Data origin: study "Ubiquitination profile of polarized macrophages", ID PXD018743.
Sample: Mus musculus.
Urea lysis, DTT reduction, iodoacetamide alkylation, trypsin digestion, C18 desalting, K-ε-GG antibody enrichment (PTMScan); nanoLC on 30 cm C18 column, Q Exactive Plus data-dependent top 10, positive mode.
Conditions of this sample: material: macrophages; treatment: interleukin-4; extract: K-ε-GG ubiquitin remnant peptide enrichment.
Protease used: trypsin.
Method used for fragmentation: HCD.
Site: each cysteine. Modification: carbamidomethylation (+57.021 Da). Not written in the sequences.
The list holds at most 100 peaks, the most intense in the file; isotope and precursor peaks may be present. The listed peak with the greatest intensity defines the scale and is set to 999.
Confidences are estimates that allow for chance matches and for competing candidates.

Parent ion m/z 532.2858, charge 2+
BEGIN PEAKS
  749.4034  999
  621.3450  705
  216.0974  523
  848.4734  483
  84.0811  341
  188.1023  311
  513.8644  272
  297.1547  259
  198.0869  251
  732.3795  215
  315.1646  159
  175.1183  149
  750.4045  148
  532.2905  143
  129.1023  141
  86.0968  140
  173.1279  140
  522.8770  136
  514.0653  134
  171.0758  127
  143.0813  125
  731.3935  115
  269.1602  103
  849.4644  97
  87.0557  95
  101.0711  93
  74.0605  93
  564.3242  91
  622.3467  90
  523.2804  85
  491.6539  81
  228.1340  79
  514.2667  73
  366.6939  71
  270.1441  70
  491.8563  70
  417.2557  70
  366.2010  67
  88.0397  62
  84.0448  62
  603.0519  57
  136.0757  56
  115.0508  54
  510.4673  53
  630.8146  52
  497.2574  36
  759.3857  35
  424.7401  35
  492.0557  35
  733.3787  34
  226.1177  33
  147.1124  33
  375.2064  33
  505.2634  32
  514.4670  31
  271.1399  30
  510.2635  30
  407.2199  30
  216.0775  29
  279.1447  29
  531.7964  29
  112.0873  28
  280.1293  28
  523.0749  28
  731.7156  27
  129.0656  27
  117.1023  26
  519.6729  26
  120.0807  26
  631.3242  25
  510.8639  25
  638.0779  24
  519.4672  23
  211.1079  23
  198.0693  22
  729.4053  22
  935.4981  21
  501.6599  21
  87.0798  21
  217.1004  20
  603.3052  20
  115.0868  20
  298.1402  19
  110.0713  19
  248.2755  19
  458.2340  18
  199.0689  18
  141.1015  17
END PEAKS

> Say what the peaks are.
  175.12 y1+ +R
  417.26 y2+ +K[GG]
  564.32 y3+ +F
  621.35 y4+ +G
  749.40 y5+ +Q
  375.21 y5++
  848.47 y6+ +V
  424.74 y6++
  216.10 b2+ +NT
  315.16 b3+ +V
  732.38 y5-NH3+
  366.69 y5-NH3++
  198.09 b2-H2O+
  199.07 b2-NH3+
  297.15 b3-H2O+
  298.14 b3-NH3+
  87.06 a1+
  188.10 a2+
  523.28 precursor-H2O++
  228.13 int(VQ)
  74.06 imm T
  84.04 imm Q-NH3
  101.07 imm Q
  112.09 imm R-NH3
  120.08 imm F
  217.10 b2+ isotope
  622.35 y4+ isotope
  733.38 y5-NH3+ isotope
  750.40 y5+ isotope

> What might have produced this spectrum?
{"NTVQGFK[GG]R": "high"}

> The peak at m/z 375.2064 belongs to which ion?
m/z 375.2064 is assigned as y5++, that is, the last 5 residues (QGFKR), charge 2+.

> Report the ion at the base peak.
Assignment for m/z 749.4034: y5+, i.e. the last 5 residues (QGFKR), charge 1+.

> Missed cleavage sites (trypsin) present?
There are none.

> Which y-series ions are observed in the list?
y1, y2, y3, y4, y5 and y6.